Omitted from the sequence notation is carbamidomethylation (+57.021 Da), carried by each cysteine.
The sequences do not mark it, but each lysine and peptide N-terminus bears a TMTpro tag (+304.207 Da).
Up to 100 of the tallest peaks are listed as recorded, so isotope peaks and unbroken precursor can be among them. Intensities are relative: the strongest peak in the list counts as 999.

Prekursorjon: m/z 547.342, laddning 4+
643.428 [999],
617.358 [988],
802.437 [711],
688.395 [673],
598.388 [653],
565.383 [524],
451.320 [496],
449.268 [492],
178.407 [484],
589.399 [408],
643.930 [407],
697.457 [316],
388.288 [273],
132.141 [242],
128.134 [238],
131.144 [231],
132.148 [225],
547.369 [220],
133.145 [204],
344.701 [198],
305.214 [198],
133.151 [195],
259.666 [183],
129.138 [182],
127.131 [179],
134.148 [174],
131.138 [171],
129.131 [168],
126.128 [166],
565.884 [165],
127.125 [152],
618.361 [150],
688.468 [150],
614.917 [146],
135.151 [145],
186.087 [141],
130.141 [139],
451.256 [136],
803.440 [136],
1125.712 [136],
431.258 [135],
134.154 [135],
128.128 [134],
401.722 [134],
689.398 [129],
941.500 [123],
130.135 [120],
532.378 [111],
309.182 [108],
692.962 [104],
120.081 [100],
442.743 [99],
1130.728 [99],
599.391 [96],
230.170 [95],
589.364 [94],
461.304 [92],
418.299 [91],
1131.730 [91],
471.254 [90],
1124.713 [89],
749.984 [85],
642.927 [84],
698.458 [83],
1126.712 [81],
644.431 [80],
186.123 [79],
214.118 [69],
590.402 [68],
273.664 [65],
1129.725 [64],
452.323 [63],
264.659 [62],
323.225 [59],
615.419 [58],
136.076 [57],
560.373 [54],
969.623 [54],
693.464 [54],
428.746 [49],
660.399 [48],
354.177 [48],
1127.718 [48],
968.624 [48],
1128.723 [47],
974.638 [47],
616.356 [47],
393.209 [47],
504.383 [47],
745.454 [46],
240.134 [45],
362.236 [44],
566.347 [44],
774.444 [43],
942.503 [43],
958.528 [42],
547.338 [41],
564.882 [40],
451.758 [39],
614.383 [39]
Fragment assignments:
imm(F): 120.081
reporter ion: 126.128
reporter ion: 127.125
reporter ion: 127.131
reporter ion: 128.128
reporter ion: 128.134
reporter ion: 129.131
reporter ion: 129.138
reporter ion: 130.135
reporter ion: 130.141
reporter ion: 131.138
reporter ion: 131.144
reporter ion: 132.141
reporter ion: 132.148
reporter ion: 133.145
reporter ion: 133.151
reporter ion: 134.148
reporter ion: 134.154
reporter ion: 135.151
int. AN: 186.087
int. NV-CO: 186.123
int. NV: 214.118
int. PAA: 240.134
tag ion: 305.214
int. PAAN: 354.177
b1+: 362.236
b2-H2O+: 431.258
b2+: 449.268
y1+: 451.320
y1+ M+1: 452.323
int. VK-CO: 504.383
int. VK: 532.378
precursor++++: 547.338
y4++: 565.383
y4++ M+1: 565.884
a4+: 589.364
int. GVK: 589.399
int. GVK M+1: 590.402
y2+: 598.388
y2+ M+1: 599.391
y5++: 614.917
y5++ M+1: 615.419
b4+: 617.358
b4+ M+1: 618.361
y6++: 643.428
y6++ M+1: 643.930
y6++ M+2: 644.431
a5+: 660.399
b5+: 688.395
int. VGVK: 688.468
b5+ M+1: 689.398
y7++: 692.962
y7++ M+1: 693.464
y3+: 697.457
y3+ M+1: 698.458
b10++: 745.454
y8++: 749.984
a6+: 774.444
b6+: 802.437
b6+ M+1: 803.440
b8-NH3+: 941.500
b8-NH3+ M+1: 942.503
b8+: 958.528
Interpretation: GSPAANVGVKVFK (firm)
Molecular formula: C82[13C]21H171N19[15N]6O25
Theoretical neutral mass: 2185.3405 Da
Intensity explained: 78%
Bonds covered: 11 of 12
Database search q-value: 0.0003
Protein: Transthyretin (TTR, O46375)
Species: Bos taurus
Order not fixed by the main ion series: P3-A4

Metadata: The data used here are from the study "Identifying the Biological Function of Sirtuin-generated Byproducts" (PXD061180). The specimen is from Homo sapiens. Sample conditions: strain: HCT116; material: cell lysate; extract: soluble fraction after 48-58 °C heat gradient; multiplexed treatments: water control, O-acetyl-ADP-ribose, ADP-ribose, nicotinamide, NAD, AMP (1 mM each). The proteins had been digested by trypsin. Instrument = Orbitrap Fusion Lumos; fragmentation = HCD.